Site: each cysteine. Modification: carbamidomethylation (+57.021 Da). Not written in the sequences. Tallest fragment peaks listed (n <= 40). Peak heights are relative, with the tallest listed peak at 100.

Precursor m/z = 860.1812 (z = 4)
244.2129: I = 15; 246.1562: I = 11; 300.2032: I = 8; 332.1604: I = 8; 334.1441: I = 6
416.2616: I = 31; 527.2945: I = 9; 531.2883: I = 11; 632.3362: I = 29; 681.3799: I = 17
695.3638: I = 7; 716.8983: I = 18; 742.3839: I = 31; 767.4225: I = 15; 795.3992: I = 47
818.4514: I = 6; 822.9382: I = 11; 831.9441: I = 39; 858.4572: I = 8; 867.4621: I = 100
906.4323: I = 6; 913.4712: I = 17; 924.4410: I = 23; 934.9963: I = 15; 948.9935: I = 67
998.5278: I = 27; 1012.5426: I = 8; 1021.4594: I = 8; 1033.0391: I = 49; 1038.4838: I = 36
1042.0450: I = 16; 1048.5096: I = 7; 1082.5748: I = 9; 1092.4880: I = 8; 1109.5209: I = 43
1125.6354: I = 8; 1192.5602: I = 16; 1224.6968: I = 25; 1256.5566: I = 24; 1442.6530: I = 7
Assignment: RAIADTGLDVLVHATEAYVSVM[Oxidation]ANEYTDGLAR
Probability: 99%
Elemental formula: C148H237N41O51S
Calculated monoisotopic mass: 3436.6933 Da
Bond coverage: 22 of 31
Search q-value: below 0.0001
Precursor neutral mass: 3436.696 Da
Residues the ladder does not order: R1-D5, T6-D9, G29-L30, A31-R32
Fragment ions:
244.2129: I = 15 "n/a"; 246.1562: I = 11 "y2"; 300.2032: I = 8 "n/a"; 332.1604: I = 8 "n/a"; 334.1441: I = 6 "int(SVM[Oxidation])"
416.2616: I = 31 "y4"; 527.2945: I = 9 "b5"; 531.2883: I = 11 "y5"; 632.3362: I = 29 "y6"; 681.3799: I = 17 "b13^2+"
695.3638: I = 7 "n/a"; 716.8983: I = 18 "b14^2+"; 742.3839: I = 31 "n/a"; 767.4225: I = 15 "b15^2+"; 795.3992: I = 47 "y7"
818.4514: I = 6 "n/a"; 822.9382: I = 11 "b16-H2O^2+"; 831.9441: I = 39 "b16^2+"; 858.4572: I = 8 "b17-H2O^2+"; 867.4621: I = 100 "b17^2+"
906.4323: I = 6 "y8-H2O"; 913.4712: I = 17 "b9"; 924.4410: I = 23 "y8"; 934.9963: I = 15 "n/a"; 948.9935: I = 67 "b18^2+"
998.5278: I = 27 "b19^2+"; 1012.5426: I = 8 "b10"; 1021.4594: I = 8 "y9-NH3"; 1033.0391: I = 49 "b20-H2O^2+"; 1038.4838: I = 36 "y9"
1042.0450: I = 16 "b20^2+"; 1048.5096: I = 7 "n/a"; 1082.5748: I = 9 "b21-H2O^2+"; 1092.4880: I = 8 "y10-NH3"; 1109.5209: I = 43 "y10"
1125.6354: I = 8 "b11"; 1192.5602: I = 16 "y11-CH4SO"; 1224.6968: I = 25 "b12"; 1256.5566: I = 24 "y11"; 1442.6530: I = 7 "y13"

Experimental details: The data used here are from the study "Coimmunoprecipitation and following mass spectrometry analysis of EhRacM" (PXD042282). The sample was sourced from Entamoeba histolytica HM-1:IMSS. The study asks which proteins bind the Rho small GTPase EhRacM, a negative regulator of macropinocytosis in Entamoeba histolytica. HA-tagged EhRacM and an empty HA vector (mock) were expressed in trophozoites, crosslinked, and immunoprecipitated with anti-HA. Three independent co-IP pairs were analysed by shotgun proteomics. Conditions of this sample: strain: HM-1:IMSS; material: trophozoites; genotype: empty vector (pEhEx-HA mock); treatment: DSP crosslinking; medium: BIS medium; extract: anti-HA co-immunoprecipitation eluate. Proteins were cut into peptides with trypsin. Source instrument: Orbitrap Fusion Lumos.